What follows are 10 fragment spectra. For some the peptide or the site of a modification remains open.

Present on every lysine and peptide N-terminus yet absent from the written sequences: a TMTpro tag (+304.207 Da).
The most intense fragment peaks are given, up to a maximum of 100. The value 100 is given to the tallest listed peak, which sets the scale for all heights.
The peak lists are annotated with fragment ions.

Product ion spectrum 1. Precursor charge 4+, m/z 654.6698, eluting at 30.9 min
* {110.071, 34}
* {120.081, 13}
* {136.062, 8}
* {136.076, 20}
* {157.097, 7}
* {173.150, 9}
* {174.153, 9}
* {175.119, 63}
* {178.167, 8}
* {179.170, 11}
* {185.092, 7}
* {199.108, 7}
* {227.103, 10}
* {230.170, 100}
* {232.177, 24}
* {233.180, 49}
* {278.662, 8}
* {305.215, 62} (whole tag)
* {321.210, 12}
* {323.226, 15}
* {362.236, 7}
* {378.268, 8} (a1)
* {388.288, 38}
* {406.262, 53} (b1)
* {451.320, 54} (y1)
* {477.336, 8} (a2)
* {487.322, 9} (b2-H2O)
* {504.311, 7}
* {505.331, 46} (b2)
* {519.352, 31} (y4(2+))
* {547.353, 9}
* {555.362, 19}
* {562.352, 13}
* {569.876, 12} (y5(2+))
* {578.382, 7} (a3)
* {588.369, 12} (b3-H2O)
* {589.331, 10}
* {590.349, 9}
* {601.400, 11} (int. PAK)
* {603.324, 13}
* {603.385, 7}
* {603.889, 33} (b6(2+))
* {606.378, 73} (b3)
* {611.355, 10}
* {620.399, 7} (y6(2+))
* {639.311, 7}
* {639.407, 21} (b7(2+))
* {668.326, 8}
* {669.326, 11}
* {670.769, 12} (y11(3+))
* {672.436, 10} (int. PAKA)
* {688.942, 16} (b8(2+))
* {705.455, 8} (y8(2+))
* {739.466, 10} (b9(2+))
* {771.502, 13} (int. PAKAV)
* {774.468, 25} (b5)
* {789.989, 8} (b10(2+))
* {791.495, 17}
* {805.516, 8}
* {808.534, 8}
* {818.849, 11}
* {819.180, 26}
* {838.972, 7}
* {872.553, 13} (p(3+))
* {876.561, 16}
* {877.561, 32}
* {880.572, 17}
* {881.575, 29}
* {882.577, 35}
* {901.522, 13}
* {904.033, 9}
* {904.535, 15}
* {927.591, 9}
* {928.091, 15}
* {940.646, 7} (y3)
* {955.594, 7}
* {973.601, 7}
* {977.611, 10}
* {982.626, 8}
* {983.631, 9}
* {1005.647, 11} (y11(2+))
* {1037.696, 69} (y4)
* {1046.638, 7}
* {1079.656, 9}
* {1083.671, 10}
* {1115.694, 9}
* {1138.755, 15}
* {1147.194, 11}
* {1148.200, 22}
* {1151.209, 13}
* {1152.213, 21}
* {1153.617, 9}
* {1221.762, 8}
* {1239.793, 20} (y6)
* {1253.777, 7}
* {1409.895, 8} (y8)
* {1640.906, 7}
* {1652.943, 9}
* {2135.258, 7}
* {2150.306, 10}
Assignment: TVTPAKAVTTPGKK
How sure: 0.99
Modified residues: only the fixed ones
Cleavages seen: 11 of 13
Source protein: Nucleolin (NCL, P19338)
Measured neutral mass: 2614.650 Da

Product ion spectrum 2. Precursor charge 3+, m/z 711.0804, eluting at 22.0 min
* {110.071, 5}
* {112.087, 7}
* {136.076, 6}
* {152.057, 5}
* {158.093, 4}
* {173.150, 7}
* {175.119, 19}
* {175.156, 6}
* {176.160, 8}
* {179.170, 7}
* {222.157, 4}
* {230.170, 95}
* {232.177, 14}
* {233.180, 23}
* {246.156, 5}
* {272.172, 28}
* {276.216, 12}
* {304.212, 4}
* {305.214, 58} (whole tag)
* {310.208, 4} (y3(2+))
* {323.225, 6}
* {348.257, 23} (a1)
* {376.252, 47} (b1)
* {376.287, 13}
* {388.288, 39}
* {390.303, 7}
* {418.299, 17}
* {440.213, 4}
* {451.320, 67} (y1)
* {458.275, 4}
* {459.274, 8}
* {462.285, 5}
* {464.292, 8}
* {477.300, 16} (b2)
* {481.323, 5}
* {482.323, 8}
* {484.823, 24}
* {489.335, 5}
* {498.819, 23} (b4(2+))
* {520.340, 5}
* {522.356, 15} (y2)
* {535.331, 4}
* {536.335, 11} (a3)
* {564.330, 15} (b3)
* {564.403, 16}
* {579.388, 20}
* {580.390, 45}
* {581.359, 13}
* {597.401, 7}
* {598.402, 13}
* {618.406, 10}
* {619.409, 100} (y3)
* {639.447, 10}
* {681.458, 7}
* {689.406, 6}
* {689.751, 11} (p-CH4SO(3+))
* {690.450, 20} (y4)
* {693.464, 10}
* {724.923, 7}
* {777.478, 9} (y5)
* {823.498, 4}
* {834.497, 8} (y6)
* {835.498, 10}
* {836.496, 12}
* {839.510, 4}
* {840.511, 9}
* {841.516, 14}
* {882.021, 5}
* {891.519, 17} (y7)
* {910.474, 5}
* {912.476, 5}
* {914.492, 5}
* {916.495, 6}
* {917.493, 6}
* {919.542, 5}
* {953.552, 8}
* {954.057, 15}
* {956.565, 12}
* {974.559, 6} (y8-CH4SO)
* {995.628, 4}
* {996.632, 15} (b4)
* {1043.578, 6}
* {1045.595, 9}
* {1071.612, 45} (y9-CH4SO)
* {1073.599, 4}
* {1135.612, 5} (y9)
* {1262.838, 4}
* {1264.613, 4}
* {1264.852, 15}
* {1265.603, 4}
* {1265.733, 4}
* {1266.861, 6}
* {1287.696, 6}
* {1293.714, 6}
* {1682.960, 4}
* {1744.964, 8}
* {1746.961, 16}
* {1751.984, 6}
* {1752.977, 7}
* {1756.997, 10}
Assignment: ATSKPM[+15.9949]GGSAPAK
How sure: 0.99
Modified residues: oxidation on M6
Cleavages seen: 11 of 12
Source protein: Cytoskeleton-associated protein 5 (CKAP5, Q14008)
Measured neutral mass: 2130.219 Da

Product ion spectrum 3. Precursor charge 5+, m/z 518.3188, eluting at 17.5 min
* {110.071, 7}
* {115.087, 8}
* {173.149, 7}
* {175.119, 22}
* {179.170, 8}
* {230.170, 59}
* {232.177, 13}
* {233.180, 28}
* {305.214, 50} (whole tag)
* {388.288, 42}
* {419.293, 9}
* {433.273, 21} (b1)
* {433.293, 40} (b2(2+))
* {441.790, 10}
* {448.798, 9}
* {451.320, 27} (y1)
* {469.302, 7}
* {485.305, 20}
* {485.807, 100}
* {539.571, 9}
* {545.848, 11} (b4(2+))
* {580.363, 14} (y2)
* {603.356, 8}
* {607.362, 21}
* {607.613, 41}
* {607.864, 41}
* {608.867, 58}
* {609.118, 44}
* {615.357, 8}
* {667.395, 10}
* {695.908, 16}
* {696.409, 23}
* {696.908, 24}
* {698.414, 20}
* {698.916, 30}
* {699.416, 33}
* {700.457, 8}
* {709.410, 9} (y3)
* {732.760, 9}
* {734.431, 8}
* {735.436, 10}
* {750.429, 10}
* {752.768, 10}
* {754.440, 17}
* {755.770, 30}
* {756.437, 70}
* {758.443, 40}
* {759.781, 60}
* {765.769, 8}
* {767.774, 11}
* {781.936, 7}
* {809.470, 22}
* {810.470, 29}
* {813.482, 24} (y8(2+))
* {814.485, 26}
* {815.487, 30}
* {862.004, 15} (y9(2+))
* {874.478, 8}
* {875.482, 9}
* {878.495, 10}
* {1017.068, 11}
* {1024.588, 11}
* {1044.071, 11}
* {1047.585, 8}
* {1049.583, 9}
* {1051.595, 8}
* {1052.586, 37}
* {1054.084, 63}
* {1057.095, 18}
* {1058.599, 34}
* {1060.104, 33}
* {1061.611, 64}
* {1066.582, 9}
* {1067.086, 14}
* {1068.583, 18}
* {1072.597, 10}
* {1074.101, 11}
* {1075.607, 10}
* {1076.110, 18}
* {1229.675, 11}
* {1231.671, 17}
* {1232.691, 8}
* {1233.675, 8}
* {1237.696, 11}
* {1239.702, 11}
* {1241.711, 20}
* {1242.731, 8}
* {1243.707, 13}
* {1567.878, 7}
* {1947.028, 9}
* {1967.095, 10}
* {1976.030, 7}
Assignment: QKPQAERKEEK
How sure: 0.90
Modified residues: only the fixed ones
Cleavages seen: 7 of 10
Source protein: Elongation factor 1-gamma (EEF1G, P26641)
Measured neutral mass: 2586.558 Da

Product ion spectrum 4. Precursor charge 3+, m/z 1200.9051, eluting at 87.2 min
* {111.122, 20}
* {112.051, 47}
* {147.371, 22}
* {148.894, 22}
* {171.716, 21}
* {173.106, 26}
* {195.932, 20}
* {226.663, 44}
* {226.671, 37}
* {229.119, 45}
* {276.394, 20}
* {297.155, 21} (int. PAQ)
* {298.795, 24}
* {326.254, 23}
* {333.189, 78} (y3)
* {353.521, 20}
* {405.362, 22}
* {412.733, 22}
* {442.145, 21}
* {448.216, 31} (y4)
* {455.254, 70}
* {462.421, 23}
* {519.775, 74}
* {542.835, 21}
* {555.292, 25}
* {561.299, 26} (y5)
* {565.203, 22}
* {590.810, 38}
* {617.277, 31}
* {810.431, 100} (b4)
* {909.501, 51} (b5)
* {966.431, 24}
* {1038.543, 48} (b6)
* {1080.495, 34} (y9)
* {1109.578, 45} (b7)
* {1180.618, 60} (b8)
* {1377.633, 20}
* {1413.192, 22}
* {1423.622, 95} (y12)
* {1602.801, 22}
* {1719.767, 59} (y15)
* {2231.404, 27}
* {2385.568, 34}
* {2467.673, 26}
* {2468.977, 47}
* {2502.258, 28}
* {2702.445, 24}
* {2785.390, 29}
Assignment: FTEQVEAAVEALSSDPAQPMDENEFIDASR
How sure: 0.90
Modified residues: only the fixed ones
Cleavages seen: 11 of 29
Source protein: Catenin alpha-1 (CTNNA1, P35221)
Measured neutral mass: 3599.693 Da

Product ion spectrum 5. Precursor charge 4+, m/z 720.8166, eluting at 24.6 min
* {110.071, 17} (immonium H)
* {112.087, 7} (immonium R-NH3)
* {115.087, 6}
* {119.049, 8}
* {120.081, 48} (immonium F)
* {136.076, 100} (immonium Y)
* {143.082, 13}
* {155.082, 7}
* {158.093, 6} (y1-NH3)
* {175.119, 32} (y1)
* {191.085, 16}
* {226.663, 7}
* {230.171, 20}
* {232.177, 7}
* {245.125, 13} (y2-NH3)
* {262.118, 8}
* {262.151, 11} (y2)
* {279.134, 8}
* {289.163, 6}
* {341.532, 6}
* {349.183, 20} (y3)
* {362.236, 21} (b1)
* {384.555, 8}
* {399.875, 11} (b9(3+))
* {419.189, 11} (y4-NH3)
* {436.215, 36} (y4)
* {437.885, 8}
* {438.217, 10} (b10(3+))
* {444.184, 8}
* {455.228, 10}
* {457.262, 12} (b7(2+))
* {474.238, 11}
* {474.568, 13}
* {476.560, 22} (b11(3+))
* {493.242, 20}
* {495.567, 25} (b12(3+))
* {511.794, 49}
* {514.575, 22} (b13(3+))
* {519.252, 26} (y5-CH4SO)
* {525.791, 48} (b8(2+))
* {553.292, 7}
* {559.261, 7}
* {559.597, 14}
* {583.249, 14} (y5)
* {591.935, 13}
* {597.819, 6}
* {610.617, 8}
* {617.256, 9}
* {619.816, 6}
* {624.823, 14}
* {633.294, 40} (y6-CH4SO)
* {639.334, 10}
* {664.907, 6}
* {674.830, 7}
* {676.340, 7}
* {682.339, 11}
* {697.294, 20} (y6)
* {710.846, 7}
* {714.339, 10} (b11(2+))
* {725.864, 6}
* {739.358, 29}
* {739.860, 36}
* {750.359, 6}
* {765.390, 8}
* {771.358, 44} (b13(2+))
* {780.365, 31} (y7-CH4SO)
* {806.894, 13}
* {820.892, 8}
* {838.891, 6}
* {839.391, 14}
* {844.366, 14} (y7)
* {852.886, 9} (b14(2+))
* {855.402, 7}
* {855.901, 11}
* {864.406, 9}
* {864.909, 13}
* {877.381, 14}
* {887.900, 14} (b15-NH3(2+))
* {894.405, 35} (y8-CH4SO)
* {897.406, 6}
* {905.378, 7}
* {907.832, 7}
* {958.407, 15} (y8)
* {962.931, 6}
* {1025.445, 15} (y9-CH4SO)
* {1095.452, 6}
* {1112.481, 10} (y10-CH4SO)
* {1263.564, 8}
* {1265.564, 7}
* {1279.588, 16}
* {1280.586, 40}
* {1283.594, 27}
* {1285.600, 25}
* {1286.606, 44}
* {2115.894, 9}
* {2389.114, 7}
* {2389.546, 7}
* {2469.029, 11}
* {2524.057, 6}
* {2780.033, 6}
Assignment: GPPSRGGHM[+15.9949]DDGGYSMNFNM[+15.9949]SSSR
How sure: 0.99
Modified residues: oxidation on M9 and oxidation on M20
Cleavages seen: 17 of 23
Measured neutral mass: 2879.237 Da

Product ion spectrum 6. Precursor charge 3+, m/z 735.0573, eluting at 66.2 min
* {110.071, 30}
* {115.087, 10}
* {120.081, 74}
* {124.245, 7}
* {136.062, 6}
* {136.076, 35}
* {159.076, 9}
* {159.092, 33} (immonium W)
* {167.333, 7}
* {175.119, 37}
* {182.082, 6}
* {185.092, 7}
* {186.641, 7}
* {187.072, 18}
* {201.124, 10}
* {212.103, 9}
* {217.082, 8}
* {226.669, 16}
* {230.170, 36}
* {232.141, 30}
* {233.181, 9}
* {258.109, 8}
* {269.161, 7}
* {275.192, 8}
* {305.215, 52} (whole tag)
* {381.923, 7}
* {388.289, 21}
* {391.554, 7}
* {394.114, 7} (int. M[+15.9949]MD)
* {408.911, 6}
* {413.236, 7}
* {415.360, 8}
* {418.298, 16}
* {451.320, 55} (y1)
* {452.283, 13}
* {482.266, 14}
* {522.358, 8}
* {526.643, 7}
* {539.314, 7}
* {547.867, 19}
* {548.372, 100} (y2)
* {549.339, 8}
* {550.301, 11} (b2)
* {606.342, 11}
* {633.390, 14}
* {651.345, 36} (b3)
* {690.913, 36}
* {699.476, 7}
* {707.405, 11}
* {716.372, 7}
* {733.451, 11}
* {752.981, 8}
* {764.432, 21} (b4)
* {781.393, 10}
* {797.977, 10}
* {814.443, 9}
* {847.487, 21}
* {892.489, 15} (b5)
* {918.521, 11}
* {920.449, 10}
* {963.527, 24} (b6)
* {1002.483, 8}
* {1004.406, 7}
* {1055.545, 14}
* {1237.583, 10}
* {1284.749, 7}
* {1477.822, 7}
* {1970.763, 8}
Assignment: MNTLQAIWM[+15.9949]MDPK
How sure: 0.55
Close rivals: MNTLQAIWMM[+15.9949]DPK (prob. 0.45)
Source protein: Heat shock protein 75 kDa, mitochondrial (TRAP1, Q12931)
Measured neutral mass: 2202.150 Da

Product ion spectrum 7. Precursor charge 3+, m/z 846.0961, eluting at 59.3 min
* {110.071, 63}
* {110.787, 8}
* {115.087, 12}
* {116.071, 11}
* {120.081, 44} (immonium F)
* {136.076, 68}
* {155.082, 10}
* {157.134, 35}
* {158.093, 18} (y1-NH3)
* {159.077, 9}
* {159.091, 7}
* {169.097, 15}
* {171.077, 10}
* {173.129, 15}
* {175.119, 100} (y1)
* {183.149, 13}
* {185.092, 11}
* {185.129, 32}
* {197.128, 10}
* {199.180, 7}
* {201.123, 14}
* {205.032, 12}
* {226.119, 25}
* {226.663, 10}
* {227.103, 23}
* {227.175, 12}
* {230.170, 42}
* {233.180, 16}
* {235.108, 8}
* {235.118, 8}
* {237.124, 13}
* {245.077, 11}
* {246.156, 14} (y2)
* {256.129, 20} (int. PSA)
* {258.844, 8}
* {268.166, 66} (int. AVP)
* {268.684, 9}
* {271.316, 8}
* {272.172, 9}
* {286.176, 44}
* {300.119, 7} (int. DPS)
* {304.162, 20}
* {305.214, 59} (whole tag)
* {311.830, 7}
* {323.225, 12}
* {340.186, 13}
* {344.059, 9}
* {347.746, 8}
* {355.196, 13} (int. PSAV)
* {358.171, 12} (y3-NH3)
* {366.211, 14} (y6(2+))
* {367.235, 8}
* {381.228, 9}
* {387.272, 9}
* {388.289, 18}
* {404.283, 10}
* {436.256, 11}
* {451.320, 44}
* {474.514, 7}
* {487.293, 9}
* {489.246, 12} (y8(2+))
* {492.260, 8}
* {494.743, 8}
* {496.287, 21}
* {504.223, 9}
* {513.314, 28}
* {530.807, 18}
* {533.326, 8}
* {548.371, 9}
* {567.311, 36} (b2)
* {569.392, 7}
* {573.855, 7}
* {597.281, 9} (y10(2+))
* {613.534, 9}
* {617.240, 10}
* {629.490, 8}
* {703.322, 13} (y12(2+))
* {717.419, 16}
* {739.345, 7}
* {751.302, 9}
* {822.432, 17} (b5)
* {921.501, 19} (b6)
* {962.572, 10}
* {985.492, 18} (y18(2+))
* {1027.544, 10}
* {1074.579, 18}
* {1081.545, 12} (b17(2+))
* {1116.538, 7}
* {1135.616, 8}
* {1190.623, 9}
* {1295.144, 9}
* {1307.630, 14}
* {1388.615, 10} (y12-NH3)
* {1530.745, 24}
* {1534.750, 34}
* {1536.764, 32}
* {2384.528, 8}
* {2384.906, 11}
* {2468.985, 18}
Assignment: FDPSAVPLPDTDMDSLREAR
How sure: 0.99
Modified residues: only the fixed ones
Cleavages seen: 10 of 19
Source protein: tRNA (cytosine(72)-C(5))-methyltransferase NSUN6 (NSUN6, Q8TEA1)
Measured neutral mass: 2535.266 Da

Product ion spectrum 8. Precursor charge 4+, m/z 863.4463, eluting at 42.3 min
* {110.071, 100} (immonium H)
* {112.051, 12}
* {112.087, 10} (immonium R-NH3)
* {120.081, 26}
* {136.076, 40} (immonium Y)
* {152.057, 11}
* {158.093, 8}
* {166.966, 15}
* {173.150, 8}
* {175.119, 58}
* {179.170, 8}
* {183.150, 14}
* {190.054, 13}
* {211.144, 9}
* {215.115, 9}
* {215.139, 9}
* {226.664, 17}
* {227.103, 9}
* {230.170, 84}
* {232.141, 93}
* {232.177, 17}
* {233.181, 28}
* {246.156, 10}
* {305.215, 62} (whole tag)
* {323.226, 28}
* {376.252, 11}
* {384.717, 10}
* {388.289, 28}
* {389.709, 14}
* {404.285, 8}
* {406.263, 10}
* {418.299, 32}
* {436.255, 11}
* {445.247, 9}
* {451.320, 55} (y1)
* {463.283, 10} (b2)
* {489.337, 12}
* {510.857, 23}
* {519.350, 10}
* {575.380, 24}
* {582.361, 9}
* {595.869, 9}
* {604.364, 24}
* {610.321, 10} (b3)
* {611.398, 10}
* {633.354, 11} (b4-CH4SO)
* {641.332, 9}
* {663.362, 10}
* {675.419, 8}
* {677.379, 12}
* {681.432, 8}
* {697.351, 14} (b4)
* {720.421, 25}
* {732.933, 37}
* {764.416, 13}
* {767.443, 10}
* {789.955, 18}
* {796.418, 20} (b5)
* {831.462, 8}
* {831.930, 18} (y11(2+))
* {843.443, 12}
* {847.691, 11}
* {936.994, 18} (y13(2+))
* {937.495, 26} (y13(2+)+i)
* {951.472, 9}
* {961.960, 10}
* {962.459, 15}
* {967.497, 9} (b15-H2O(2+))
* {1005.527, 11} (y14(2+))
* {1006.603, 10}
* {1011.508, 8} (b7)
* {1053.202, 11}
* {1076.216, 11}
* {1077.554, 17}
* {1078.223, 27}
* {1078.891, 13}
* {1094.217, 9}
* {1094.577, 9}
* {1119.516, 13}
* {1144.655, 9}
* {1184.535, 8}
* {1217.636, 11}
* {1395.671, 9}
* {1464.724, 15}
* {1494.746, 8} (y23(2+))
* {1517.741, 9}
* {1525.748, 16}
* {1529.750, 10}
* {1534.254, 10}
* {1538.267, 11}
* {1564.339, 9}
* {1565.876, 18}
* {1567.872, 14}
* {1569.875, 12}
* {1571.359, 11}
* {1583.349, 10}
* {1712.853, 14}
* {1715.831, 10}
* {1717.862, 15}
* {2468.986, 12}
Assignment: SAM[+15.9949]SVQSSLVMHPIYAYGSEEQRQK
How sure: 0.90
Modified residues: oxidation on M3
Cleavages seen: 9 of 24
Source protein: Glutaryl-CoA dehydrogenase, mitochondrial (GCDH, Q92947)
Measured neutral mass: 3449.756 Da

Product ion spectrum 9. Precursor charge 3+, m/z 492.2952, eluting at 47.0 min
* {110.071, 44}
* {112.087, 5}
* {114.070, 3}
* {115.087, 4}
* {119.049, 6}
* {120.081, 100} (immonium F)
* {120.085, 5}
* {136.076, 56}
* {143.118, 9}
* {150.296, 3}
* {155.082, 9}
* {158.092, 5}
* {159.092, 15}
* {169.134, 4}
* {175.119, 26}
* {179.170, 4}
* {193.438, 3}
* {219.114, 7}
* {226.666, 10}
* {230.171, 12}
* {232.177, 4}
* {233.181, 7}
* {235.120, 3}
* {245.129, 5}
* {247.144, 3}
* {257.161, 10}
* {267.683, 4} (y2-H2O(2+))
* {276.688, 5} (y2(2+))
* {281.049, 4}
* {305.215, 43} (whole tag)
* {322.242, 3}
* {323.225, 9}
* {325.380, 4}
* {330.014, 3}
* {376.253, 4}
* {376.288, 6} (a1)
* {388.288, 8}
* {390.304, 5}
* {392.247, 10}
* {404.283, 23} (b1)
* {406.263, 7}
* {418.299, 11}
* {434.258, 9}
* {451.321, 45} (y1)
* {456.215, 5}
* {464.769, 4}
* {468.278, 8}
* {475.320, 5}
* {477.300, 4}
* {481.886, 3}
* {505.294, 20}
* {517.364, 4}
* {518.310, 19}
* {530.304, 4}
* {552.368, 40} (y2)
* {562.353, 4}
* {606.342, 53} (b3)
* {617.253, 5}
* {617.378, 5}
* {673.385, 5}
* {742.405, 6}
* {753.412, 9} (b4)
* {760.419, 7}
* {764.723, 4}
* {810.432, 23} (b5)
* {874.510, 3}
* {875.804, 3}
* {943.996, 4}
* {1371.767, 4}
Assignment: VSDFGLTK
How sure: 0.98
Modified residues: only the fixed ones
Cleavages seen: 6 of 7
Source protein: Tyrosine-protein kinase CSK (CSK, P41240)
Measured neutral mass: 1473.864 Da

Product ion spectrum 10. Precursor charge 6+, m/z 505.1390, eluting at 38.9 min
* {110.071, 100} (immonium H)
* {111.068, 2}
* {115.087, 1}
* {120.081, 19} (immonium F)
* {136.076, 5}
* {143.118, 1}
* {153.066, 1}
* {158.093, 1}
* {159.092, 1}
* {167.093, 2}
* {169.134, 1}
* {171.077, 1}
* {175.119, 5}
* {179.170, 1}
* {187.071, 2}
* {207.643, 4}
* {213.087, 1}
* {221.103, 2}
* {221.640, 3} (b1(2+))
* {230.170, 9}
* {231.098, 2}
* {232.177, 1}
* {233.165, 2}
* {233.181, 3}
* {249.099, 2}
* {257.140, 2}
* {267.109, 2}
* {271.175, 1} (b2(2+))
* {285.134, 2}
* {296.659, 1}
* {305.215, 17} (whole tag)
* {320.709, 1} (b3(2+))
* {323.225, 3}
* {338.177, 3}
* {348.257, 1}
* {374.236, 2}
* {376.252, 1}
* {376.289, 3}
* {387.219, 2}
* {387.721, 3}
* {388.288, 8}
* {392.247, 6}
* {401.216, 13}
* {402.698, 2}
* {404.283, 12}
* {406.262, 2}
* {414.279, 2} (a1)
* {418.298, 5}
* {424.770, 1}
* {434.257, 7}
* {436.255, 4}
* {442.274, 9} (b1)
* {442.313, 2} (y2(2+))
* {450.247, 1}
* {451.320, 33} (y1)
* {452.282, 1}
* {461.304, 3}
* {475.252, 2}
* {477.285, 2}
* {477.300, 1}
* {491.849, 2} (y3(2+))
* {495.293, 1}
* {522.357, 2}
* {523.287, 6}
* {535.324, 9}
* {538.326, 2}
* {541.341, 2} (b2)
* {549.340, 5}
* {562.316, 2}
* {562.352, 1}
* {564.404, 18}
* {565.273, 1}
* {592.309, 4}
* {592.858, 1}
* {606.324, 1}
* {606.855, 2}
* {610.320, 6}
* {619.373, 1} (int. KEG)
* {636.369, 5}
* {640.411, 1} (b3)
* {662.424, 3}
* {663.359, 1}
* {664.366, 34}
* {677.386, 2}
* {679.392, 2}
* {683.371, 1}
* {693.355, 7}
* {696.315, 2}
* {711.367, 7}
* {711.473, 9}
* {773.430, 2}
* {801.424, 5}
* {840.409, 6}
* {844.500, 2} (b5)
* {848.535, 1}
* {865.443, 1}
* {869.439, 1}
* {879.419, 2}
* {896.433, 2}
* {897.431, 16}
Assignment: HVVFGHVKEGMDVVKK
How sure: 0.90
Modified residues: only the fixed ones
Cleavages seen: 7 of 15
Source protein: Peptidyl-prolyl cis-trans isomerase F, mitochondrial (PPIF, P30405)
Measured neutral mass: 3024.790 Da

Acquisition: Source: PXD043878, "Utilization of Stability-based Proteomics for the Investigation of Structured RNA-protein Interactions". The biological source of the sample is Homo sapiens. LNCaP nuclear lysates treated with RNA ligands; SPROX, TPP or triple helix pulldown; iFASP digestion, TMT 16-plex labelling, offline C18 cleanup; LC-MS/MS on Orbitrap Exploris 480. Peptides were generated by digestion with trypsin. The measurements used Orbitrap Exploris 480 as the mass spectrometer and HCD for fragmentation.